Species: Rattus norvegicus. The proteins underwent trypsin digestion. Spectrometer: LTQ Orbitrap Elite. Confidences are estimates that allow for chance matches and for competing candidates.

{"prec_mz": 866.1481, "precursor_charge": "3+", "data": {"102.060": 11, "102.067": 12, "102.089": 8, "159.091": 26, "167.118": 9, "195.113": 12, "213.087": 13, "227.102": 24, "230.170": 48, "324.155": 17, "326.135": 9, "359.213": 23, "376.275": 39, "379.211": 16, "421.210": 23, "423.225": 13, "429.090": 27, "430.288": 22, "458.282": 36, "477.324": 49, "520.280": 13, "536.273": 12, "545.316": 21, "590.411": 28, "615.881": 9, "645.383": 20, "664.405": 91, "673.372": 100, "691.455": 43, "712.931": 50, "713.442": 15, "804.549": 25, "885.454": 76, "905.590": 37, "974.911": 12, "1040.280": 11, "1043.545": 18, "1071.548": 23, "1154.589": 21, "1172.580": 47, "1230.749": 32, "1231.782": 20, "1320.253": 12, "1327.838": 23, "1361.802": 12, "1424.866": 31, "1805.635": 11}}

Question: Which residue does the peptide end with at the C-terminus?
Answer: Lysine, written K.

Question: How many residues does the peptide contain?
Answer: 19 amino acid residues.

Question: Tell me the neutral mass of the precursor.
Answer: The expression (m/z − 1.00728) × 3 evaluates to 2595.422 Da.

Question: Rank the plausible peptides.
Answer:
* [TMT6plex]-EVSQPDWTPPPEVTLTLTK[TMT6plex] | 0.99

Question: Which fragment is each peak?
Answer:
376.275 → y1
477.324 → y2
590.411 → y3
691.455 → y4
804.549 → y5
905.590 → y6
1230.749 → y9
615.881 → y9++
664.405 → y10++
1424.866 → y11
712.931 → y11++
359.213 → b1
458.282 → b2
545.316 → b3
673.372 → b4
885.454 → b6
1071.548 → b7
1172.580 → b8
430.288 → a2
167.118 → int. PP-CO
195.113 → int. PP
213.087 → int. PD
227.102 → int. PE
324.155 → int. PPE
421.210 → int. PPPE
423.225 → int. PPEV
520.280 → int. PPPEV
159.091 → imm. W
230.170 → intact tag

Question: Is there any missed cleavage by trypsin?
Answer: No site was missed.